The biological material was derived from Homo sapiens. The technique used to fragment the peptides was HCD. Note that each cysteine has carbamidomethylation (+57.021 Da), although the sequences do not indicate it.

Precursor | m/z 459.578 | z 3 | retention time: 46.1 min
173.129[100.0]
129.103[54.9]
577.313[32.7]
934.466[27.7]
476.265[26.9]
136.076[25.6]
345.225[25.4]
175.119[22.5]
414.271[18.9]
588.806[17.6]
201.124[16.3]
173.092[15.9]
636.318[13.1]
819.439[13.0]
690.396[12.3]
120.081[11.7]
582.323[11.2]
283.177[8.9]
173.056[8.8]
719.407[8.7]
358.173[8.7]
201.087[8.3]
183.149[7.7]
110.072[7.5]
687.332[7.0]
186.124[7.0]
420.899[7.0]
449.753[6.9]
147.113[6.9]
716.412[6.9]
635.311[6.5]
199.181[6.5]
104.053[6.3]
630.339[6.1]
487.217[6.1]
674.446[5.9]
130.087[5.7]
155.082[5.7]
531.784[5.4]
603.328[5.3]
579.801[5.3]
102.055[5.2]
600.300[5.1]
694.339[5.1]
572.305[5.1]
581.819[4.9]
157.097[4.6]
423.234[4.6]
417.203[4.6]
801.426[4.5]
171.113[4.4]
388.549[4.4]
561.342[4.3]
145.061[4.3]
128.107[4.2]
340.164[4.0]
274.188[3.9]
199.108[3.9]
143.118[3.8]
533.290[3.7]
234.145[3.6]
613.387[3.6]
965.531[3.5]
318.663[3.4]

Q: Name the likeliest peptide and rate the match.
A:
1) SLGGKDELTMAVR	very high

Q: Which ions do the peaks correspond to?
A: {"y1 +R": 175.119, "y2 +V": 274.188, "y3 +A": 345.225, "y4 +M": 476.265, "y5 +T": 577.313, "y6 +L": 690.396, "y7 +E": 819.439, "y8 +D": 934.466, "y9²⁺ +K": 531.784, "y11²⁺ +GG": 588.806, "b2 +SL": 201.124, "b7": 687.332, "y7-H2O": 801.426, "y11-H2O²⁺": 579.801, "a2": 173.129, "int LG-CO": 143.118, "int LG": 171.113, "int GK": 186.124, "int GGKD": 358.173, "immonium E": 102.055, "immonium M": 104.053}